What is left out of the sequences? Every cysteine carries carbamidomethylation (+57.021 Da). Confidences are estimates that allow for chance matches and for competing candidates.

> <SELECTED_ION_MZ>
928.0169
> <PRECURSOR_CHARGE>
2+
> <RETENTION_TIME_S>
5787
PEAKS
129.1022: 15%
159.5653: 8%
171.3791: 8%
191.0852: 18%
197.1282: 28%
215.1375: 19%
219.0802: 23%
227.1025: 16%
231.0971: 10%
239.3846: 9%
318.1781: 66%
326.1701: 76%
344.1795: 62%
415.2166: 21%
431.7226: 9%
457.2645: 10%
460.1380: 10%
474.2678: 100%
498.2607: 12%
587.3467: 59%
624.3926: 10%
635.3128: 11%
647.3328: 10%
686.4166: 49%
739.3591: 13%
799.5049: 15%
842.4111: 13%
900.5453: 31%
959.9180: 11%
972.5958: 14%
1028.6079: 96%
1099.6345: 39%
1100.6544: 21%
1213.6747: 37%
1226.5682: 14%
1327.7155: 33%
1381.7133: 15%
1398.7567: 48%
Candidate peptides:
1. ITEIANNAGATIVIGVGGGK (high)
Modified residues: none
Molecular formula: C80H139N23O27
Theoretical neutral mass: 1854.0211 Da
Precursor mass error: -1.0 ppm
Backbone bonds with an ion: 13 of 19
Neutral mass: 1854.019 Da
Residues whose order the peaks leave open: I1-T2, G9-A10, G15-V16, G17-K20
Assigned peaks:
474.2678 → y6
1028.6079 → y12
326.1701 → b3-18
318.1781 → y4
344.1795 → b3
587.3467 → y7
686.4166 → y8
1398.7567 → y16
1099.6345 → y13
1213.6747 → y14
1327.7155 → y15
900.5453 → y10
197.1282 → b2-18
415.2166 → int. TEIA
215.1375 → b2
799.5049 → y9
129.1022 → y1-18
1381.7133 → y16-17
739.3591 → b7-17
231.0971 → int. TE
457.2645 → b4

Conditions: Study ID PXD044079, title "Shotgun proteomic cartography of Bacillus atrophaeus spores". The sample was sourced from Bacillus atrophaeus ATCC 9372. Sample conditions: strain: ATCC 9372; material: spores; extract: SDS-PAGE single band, trypsin digest. Proteins were proteolysed with trypsin. Instrument for these spectra: Q Exactive HF.